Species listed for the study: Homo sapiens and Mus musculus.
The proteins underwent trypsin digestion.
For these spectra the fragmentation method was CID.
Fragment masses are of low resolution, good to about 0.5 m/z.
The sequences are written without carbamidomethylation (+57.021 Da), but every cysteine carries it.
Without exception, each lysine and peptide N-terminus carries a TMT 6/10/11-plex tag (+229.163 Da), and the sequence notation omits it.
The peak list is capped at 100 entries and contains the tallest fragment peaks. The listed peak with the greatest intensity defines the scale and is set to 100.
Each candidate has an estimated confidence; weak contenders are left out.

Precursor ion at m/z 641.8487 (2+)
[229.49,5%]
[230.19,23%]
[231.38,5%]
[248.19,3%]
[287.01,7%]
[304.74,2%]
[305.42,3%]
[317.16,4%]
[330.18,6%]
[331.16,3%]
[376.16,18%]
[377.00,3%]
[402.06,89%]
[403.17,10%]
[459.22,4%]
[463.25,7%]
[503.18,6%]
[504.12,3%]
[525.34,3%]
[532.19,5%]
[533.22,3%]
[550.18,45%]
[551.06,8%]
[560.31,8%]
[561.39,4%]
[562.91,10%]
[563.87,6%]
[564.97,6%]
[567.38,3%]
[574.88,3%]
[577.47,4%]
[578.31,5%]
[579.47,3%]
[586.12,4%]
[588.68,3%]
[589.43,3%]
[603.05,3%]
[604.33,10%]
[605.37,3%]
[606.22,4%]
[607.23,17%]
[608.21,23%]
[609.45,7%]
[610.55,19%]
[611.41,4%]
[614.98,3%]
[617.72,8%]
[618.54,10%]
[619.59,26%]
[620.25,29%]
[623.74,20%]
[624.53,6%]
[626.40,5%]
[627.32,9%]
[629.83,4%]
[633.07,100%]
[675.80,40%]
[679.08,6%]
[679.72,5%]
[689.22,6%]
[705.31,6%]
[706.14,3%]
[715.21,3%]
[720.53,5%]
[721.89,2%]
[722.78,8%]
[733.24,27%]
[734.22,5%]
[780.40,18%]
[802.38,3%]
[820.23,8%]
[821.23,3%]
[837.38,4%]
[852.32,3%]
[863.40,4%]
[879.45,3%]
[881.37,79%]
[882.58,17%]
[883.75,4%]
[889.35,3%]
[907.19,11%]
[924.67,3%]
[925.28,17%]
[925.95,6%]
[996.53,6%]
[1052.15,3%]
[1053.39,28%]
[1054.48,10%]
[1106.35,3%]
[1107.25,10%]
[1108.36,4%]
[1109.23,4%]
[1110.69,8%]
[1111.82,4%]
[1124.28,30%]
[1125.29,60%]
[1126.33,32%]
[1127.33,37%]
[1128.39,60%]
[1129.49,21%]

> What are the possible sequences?
#1 GDTTESSK | 0.99

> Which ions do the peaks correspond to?
- 287.01: b1+
- 376.16: y1+
- 377.00: y1+ isotope
- 402.06: b2+
- 403.17: b2+ isotope
- 463.25: y2+
- 503.18: b3+
- 504.12: b3+ isotope
- 532.19: y3-H2O+
- 550.18: y3+
- 551.06: y3+ isotope
- 586.12: b4-H2O+
- 604.33: b4+
- 605.37: b4+ isotope
- 633.07: p-H2O++
- 715.21: b5-H2O+
- 733.24: b5+
- 734.22: b5+ isotope
- 780.40: y5+
- 820.23: b6+
- 821.23: b6+ isotope
- 863.40: y6-H2O+
- 881.37: y6+
- 889.35: b7-H2O+
- 907.19: b7+
- 996.53: y7+